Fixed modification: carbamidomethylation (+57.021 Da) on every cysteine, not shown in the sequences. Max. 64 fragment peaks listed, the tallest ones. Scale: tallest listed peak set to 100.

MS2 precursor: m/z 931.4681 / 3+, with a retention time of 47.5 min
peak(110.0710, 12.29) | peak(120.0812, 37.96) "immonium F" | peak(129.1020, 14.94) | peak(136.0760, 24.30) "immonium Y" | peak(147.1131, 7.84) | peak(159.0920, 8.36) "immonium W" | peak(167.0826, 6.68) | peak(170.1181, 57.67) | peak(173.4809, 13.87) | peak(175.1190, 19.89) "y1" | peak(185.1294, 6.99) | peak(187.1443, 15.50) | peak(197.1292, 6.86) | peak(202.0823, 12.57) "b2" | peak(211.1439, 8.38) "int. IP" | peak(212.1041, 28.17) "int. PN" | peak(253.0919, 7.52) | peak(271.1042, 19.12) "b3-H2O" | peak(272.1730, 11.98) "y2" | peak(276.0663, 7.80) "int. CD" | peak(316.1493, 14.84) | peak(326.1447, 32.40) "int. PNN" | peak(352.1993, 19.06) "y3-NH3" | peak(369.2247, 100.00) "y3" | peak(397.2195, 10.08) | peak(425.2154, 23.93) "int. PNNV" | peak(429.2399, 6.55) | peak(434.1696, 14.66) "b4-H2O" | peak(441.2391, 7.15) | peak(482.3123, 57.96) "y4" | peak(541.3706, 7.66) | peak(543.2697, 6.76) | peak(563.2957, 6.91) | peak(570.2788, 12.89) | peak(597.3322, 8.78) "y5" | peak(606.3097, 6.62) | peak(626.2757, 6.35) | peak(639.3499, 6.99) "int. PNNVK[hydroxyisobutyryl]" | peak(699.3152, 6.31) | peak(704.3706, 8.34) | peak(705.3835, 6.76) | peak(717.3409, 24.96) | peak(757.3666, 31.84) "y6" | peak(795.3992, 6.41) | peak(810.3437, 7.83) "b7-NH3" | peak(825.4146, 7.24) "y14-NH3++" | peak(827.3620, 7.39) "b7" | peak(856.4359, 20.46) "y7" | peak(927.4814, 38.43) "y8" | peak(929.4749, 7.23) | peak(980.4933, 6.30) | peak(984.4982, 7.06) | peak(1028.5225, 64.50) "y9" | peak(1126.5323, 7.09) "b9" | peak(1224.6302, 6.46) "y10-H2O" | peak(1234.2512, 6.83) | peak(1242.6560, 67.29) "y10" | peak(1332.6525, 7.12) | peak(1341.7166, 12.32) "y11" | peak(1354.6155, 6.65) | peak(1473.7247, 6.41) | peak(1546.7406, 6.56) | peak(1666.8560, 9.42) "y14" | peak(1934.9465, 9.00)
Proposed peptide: NSSYFVEWIPNNVK[hydroxyisobutyryl]TAVCDIPPR
Confidence in the match: 90%
Molecular formula: C126H190N32O38S
Share of listed intensity explained: 67%
Bond coverage: 14 of 22
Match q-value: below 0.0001
Neutral mass: 2791.382 Da
Residues whose order the peaks leave open: N1-S2, S3-E7, W8-I9, P10-N12

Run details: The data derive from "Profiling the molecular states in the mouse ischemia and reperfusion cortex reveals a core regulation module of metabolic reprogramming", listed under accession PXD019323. Source species: Mus musculus. The digest was prepared with trypsin. Run on Q Exactive Plus, fragmented with HCD.